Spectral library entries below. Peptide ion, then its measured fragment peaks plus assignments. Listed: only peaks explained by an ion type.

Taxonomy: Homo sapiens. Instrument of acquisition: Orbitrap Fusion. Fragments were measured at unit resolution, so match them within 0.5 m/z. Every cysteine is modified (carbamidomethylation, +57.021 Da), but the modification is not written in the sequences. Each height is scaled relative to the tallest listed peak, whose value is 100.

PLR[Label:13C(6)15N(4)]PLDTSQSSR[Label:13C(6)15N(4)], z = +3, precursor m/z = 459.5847
183.15 -> I=50 (a2)
185.15 -> I=56 (y1)
211.13 -> I=17 (b2)
272.17 -> I=25 (y2)
351.71 -> I=43 (b6(2+))
359.10 -> I=100 (y3)
377.18 -> I=43 (b3)
402.53 -> I=22 (b7(2+))
487.21 -> I=47 (y4)
559.38 -> I=22 (a5)
574.24 -> I=66 (y5)
583.67 -> I=18 (y10(2+))
640.53 -> I=48 (y11(2+))
657.25 -> I=26 (y6-H2O)
675.31 -> I=52 (y6)
676.32 -> I=30 (y6 M+1)
702.38 -> I=70 (b6)
703.49 -> I=32 (b6 M+1)
1000.43 -> I=19 (y9)
Reliability: 99%

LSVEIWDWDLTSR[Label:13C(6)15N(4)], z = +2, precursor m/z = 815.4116
159.07 -> I=23 (imm(W))
173.09 -> I=19 (a2)
183.14 -> I=19 (b2-H2O)
185.09 -> I=35 (y1)
201.08 -> I=40 (b2)
272.20 -> I=14 (a3 or y2)
282.17 -> I=31 (b3-H2O)
300.09 -> I=14 (b3)
355.12 -> I=15 (y3-H2O)
401.20 -> I=15 (a4)
429.20 -> I=27 (b4)
486.29 -> I=26 (y4)
601.46 -> I=17 (y9(2+) or y5)
787.40 -> I=46 (y6)
788.38 -> I=14 (y6 M+1)
902.35 -> I=39 (y7)
903.30 -> I=16 (y7 M+1)
1088.46 -> I=100 (y8)
1089.47 -> I=47 (y8 M+1)
1201.50 -> I=44 (y9)
1202.48 -> I=21 (y9 M+1)
1330.50 -> I=21 (y10)
1331.55 -> I=20 (y10 M+1)
Reliability: 99%

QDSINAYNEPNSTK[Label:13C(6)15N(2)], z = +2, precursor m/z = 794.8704
136.08 -> I=9 (imm(Y))
137.10 -> I=9 (y1-H2O)
155.06 -> I=12 (y1)
226.08 -> I=18 (b2-H2O)
244.08 -> I=32 (b2)
256.14 -> I=7 (y2)
313.10 -> I=25 (b3-H2O)
331.14 -> I=22 (b3)
343.17 -> I=12 (y3)
399.19 -> I=16 (y7(2+))
426.17 -> I=9 (b4-H2O)
427.16 -> I=10 (b4-NH3)
536.27 -> I=12 (y5-H2O)
540.21 -> I=7 (b5-H2O)
541.20 -> I=10 (b5-NH3)
554.28 -> I=100 (y5)
555.32 -> I=13 (y5 M+1)
611.24 -> I=11 (b6-H2O)
612.24 -> I=25 (b6-NH3)
613.25 -> I=10 (b6-NH3 M+1)
683.34 -> I=12 (y6)
786.04 -> I=19 (parent-H2O(2+))
797.37 -> I=32 (y7)
798.29 -> I=8 (y7 M+1)
960.38 -> I=46 (y8)
961.34 -> I=19 (y8 M+1)
1013.33 -> I=6 (y9-H2O)
1017.38 -> I=8 (b9-H2O)
1031.41 -> I=26 (y9)
1032.39 -> I=16 (y9 M+1)
1128.48 -> I=10 (y10-NH3)
1129.42 -> I=6 (y10-NH3 M+1)
1145.46 -> I=47 (y10)
1146.43 -> I=24 (y10 M+1)
1258.53 -> I=7 (y11)
1345.58 -> I=7 (y12)
Reliability: 99%

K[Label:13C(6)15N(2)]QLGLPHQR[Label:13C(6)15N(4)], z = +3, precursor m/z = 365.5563
110.12 -> I=80 (imm(H))
167.06 -> I=12 (y1-H2O)
185.11 -> I=59 (y1)
247.15 -> I=13 (b2-H2O)
274.24 -> I=42 (y4(2+))
295.14 -> I=16 (y2-H2O)
313.15 -> I=36 (y2)
417.20 -> I=10 (b4-H2O)
432.16 -> I=12 (y3-H2O)
435.25 -> I=8 (b4)
450.21 -> I=56 (y3)
451.23 -> I=8 (y3 M+1)
547.25 -> I=100 (y4)
717.36 -> I=32 (y6)
718.33 -> I=16 (y6 M+1)
Reliability: 99%